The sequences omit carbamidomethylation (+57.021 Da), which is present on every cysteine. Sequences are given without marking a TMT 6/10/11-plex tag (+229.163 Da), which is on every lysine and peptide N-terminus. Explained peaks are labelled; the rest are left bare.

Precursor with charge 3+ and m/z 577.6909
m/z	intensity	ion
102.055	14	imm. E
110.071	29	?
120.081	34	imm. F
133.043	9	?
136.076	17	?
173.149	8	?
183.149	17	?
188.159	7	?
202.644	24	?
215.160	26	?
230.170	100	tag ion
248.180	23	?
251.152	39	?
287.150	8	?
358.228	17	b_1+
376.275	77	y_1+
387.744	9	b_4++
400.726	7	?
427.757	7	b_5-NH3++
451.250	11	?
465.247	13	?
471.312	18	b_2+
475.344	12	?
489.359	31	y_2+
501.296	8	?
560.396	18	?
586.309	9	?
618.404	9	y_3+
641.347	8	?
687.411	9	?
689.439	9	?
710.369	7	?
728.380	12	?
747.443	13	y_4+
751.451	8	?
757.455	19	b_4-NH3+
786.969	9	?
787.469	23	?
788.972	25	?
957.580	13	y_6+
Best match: QLFRPIEELK
Confidence: 0.99
Competing matches: none close
Monoisotopic mass: 1730.0496 Da; Precursor error: +0.7 ppm; Explained intensity: 48%; Bond coverage: 7 of 9; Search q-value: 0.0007; Protein: Nucleotide exchange factor SIL1 (Sil1, Q9EPK6); Organism: Mus musculus; Observed mass: 1730.051 Da; Order not shown by the fragments: F3-R4, P5-I6

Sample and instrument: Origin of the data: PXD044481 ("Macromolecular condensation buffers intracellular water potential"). The sample was sourced from Mus musculus. Sample details: material: primary lung fibroblasts; tmt channels: control, hypoosmotic, hyperosmotic, low temperature, high temperature (duplicates) mixed in one run. The protein sample was treated with trypsin for digestion. Acquisition details: instrument Q Exactive, fragmentation HCD.